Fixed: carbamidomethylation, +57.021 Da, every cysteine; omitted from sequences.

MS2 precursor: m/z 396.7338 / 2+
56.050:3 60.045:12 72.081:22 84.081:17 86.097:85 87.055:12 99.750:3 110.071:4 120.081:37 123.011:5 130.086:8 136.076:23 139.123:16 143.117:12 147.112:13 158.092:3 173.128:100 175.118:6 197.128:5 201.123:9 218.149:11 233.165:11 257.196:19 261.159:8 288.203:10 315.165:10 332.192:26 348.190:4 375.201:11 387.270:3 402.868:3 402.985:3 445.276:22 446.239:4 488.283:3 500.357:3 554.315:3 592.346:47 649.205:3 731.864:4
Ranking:
1) SLFLNAK | near certain, 99%
Elemental formula: C37H61N9O10; Explained intensity: 74%; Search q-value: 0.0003; Observed mass: 791.453 Da
Fragment matches: 173.128 -> a2+; 86.097 -> Imm-L/I; 592.346 -> y5+; 120.081 -> Imm-F; 332.192 -> y3+; 445.276 -> y4+; 84.081 -> Imm-K-NH3; 147.112 -> y1+; 87.055 -> Imm-N; 60.045 -> a1+; 375.201 -> int(FLN); 218.149 -> y2+; 233.165 -> int(LF-CO); 315.165 -> y3-NH3+; 201.123 -> b2+; 130.086 -> y1-NH3+; 261.159 -> int(LF); 348.190 -> b3+; 446.239 -> int(FLNA); 488.283 -> int(LFLN)

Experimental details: The sample under study is from Schistosoma mansoni. Sample details: material: esophageal fragment of adult worm; time: adult, 45 days after mouse infection. The proteins underwent trypsin digestion. Acquired on Q Exactive HF.